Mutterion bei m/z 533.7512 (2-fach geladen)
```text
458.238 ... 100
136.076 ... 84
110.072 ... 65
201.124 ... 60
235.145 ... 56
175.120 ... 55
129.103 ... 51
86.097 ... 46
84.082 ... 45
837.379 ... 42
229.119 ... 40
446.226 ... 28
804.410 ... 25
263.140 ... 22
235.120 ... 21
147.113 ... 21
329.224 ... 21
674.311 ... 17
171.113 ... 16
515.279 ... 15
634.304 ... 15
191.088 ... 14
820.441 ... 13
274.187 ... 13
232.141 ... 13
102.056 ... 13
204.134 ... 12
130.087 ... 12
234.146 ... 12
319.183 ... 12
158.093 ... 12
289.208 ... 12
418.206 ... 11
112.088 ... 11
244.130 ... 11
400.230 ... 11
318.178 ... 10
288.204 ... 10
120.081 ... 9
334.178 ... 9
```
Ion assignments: 175.12 y1 +R; 158.09 y1-NH3; 171.11 a2; 102.06 Imm-E; 112.09 Imm-R-NH3; 136.08 Imm-Y
Call: TPMYAGAEAR
Chance of being right: 0.55
Runners-up: VEYTDPEGR at M+1 (confidence 0.15)
More than one sequence is compatible with the scan.
Precursor neutral mass: 1065.488 Da

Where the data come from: Sample: Streptomyces rimosus subsp. rimosus. Glass-bead lysis in ammonium bicarbonate, trifluoroethanol, DTT/iodoacetamide, trypsin digestion, SepPak cleanup; nanoLC C18 67 min gradient on Q Exactive Plus, data-dependent top 10 HCD; MaxQuant label-free quantification. Cleaved with trypsin. Fragments with a clear isotope pattern were recalculated as singly charged ions.